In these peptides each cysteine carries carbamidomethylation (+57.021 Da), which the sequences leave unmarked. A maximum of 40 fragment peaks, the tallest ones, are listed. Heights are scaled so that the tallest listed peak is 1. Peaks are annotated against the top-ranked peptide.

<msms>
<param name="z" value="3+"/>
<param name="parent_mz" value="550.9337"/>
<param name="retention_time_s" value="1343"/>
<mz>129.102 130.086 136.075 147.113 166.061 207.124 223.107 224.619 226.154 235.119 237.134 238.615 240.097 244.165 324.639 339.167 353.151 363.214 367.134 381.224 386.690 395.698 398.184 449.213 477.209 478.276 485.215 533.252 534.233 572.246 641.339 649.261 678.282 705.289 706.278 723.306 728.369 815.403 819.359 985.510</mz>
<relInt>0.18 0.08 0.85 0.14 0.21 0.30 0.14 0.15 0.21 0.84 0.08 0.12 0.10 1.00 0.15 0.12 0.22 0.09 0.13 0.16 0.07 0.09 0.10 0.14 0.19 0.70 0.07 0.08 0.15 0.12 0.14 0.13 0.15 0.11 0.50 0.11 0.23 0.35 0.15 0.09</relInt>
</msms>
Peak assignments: y(1) 147.113, y(2) 244.165, y(3) 381.224, y(4) 478.276, y(5) 641.339, y(6) 728.369, y(7) 815.403, y(9) 985.510, b(7) 723.306, y(1)-H2O 129.102, y(1)-NH3 130.086, y(2)-H2O 226.154, y(3)-H2O 363.214, b(2)-H2O 240.097, b(3)-H2O 339.167, b(4)-NH3 477.209, b(4)-H2O^2 238.615, b(5)-NH3 534.233, b(6)-NH3 649.261, b(6)-H2O^2 324.639, b(7)-H2O 705.289, b(7)-NH3 706.278, b(7)-H2O^2 353.151, b(8)-NH3 819.359, internal PH-CO 207.124, internal PH 235.119, internal VH 237.134, internal HGN[+0.9840]G 367.134, internal YPH 398.184, internal SYPH 485.215, Imm-Y 136.075
Plausible peptides:
1. QEVHGN[+0.9840]GLSSYPHPK, 95%
Mods: deamidation on N6
Molecular formula: C72H107N21O24
Theoretical neutral mass: 1649.7798 Da
Precursor error: -0.3 ppm
Intensity explained: 87%
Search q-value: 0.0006
Species: Escherichia coli
Order not fixed by the main ion series: Q1-N6

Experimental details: This one is from Escherichia coli. The proteins were cleaved with trypsin. Measured on Q Exactive (HCD).